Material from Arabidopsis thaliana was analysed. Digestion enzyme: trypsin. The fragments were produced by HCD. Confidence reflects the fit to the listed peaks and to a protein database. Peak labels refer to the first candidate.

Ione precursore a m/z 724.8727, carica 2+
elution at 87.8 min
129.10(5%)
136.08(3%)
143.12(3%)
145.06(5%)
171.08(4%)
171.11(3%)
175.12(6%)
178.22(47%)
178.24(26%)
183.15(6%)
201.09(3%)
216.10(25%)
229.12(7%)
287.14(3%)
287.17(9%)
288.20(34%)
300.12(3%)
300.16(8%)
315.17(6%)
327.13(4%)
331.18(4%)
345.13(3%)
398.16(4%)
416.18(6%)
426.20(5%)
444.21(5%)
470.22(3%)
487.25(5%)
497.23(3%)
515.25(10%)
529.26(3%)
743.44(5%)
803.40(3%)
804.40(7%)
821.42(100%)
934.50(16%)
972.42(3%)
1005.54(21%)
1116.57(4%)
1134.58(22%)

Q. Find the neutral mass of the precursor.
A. 1447.731 Da, calculated as (m/z − 1.00728) × 2.

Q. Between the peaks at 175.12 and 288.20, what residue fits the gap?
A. The match is leucine or isoleucine (L/I): gap 113.08, residue mass 113.08.

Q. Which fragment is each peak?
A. AV-CO internal at 143.12; b2 at 145.06; AV internal at 171.11; y1 at 175.12; EA internal at 201.09; b3 at 216.10; VE internal at 229.12; a4 at 287.17; y2 at 288.20; AVE internal at 300.16; b4 at 315.17; b5-H2O at 426.20; b5 at 444.21; a6 at 487.25; b6-H2O at 497.23; b6 at 515.25; y7-H2O at 803.40; y7-NH3 at 804.40; y7 at 821.42; y8 at 934.50; y9 at 1005.54; y10-H2O at 1116.57; y10 at 1134.58

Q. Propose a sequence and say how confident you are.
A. SGAVEAIPSSFDLR (firm, 99%)

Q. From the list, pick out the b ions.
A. b2, b3, b4, b5 and b6.

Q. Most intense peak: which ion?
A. The identity of the m/z 821.42 peak is y7: the last 7 residues (PSSFDLR), charge 1+.

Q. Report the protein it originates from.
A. (thale cress) hypothetical protein (AT9943_LOCUS16923, A0A7G2F1J9), residues 286 to 299 (shared; other genes: 3).